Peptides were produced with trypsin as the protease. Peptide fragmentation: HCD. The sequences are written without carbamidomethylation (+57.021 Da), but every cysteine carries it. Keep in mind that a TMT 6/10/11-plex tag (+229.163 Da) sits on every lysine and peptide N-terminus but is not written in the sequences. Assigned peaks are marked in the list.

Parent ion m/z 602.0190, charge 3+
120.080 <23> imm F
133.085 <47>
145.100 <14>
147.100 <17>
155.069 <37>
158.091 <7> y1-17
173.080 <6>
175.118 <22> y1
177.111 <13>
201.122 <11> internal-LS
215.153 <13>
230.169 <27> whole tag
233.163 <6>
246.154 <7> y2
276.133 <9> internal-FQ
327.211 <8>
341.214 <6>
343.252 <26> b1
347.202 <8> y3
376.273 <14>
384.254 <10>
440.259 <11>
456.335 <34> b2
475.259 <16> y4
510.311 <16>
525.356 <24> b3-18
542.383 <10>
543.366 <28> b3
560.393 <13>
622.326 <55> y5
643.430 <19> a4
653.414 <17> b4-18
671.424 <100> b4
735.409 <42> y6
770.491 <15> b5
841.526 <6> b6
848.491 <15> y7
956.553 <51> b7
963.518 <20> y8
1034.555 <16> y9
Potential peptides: {"LLSQVADILFQTAR": "secure"}
Modified residues: only the fixed ones
Precursor mass error: -5.8 ppm
Intensity explained: 71%
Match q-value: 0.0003